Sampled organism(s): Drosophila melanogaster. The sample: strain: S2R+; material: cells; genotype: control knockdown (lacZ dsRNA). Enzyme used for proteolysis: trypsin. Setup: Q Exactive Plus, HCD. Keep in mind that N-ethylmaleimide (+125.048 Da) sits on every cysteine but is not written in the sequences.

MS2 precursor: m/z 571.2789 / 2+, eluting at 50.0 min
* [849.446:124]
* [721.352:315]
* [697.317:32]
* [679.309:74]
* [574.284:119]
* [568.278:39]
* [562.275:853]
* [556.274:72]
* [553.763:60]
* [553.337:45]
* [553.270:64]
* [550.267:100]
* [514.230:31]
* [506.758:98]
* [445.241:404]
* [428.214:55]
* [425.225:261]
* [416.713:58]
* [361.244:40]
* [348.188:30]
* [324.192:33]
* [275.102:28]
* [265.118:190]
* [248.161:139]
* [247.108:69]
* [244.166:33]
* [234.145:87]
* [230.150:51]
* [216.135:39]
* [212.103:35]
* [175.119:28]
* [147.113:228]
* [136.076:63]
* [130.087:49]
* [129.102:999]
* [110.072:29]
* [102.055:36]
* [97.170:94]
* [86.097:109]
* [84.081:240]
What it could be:
#1 EYKFEPNSK, 99%
Modified residues: none | Calculated monoisotopic mass: 1140.5451 Da | Mass error: -1.7 ppm | Neutral mass: 1140.543 Da
Fragment matches:
y1 147.113
y2 234.145
y3 348.188
y4 445.241
y5 574.284
y6 721.352
y7 849.446
y7++ 425.225
y8++ 506.758
b4 568.278
b5 697.317
y1-H2O 129.102
y1-NH3 130.087
y2-H2O 216.135
y4-NH3 428.214
y5-H2O 556.274
y7-NH3++ 416.713
b2-H2O 275.102
b4-H2O 550.267
b5-H2O 679.309
a1 102.055
a2 265.118
precursor-H2O++ 562.275
internal-PN 212.103
imm(K-NH3) 84.081
imm(Y) 136.076